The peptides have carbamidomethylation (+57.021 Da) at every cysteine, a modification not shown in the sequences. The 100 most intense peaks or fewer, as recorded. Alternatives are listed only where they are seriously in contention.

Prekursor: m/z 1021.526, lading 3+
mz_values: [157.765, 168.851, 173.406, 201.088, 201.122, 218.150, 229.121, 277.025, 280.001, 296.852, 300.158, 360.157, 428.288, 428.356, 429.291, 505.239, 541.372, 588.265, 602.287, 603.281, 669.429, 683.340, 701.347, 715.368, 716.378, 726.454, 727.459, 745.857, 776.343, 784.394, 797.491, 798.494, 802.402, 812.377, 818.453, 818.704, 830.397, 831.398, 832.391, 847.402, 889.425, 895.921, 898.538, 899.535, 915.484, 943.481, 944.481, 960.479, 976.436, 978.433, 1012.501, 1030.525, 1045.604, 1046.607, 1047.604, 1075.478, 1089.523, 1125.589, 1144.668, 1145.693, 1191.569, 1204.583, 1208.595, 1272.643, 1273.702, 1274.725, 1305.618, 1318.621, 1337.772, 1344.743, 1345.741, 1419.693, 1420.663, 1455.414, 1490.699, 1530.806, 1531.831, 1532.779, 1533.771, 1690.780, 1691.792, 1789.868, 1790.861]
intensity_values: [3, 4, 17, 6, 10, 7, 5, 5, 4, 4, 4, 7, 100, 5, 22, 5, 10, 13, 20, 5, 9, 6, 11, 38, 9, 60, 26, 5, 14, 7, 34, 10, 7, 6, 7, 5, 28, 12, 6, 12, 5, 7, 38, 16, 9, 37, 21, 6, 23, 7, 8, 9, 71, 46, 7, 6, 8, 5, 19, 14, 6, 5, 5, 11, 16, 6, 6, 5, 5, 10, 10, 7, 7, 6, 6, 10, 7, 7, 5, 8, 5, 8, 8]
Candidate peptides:
* DIPDFLEISLEM(ox)LGEAEVFTAGQIPLAK | 99%
Modifications: oxidation on M12
Elemental formula: C139H220N30O45S
Explained intensity: 76%
Species: Ferrimicrobium acidiphilum
Precursor neutral mass: 3061.556 Da
Stretches of unproven order: D1-I2, P3-F5, G14-E15, P25-L26, A27-K28
Assignments: 201.088 -> int. EA | 201.122 -> a2 | 218.150 -> y2 | 229.121 -> b2 | 300.158 -> int. LGE | 360.157 -> int. PDF | 428.288 -> y4 | 429.291 -> y4 isotope | 541.372 -> y5 | 588.265 -> b5 | 602.287 -> int. PDFLE | 669.429 -> y6 | 683.340 -> b6-H2O | 701.347 -> b6 | 715.368 -> int. PDFLEI | 726.454 -> y7 | 727.459 -> y7 isotope | 797.491 -> y8 | 798.494 -> y8 isotope | 802.402 -> a7 | 812.377 -> b7-H2O | 830.397 -> b7 | 831.398 -> b7 isotope | 898.538 -> y9 | 899.535 -> y9 isotope | 915.484 -> a8 | 943.481 -> b8 | 944.481 -> b8 isotope | 960.479 -> y18++ | 1012.501 -> b9-H2O | 1030.525 -> b9 | 1045.604 -> y10 | 1046.607 -> y10 isotope | 1047.604 -> y10 2nd isotope | 1125.589 -> b10-H2O | 1144.668 -> y11 | 1272.643 -> b11 | 1273.702 -> y12 | 1344.743 -> y13 | 1345.741 -> y13 isotope | 1419.693 -> b12 | 1530.806 -> y15 | 1532.779 -> b13 | 1533.771 -> b13 isotope | 1789.868 -> b16 | 1790.861 -> b16 isotope

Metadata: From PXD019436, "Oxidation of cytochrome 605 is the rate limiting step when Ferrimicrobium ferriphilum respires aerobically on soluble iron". This one is from Ferrimicrobium acidiphilum DSM 19497. Experimental condition: strain: DSM 19497; material: cells. Digestion: trypsin. The peptide ions were fragmented by HCD; the mass spectrometer was Orbitrap Fusion.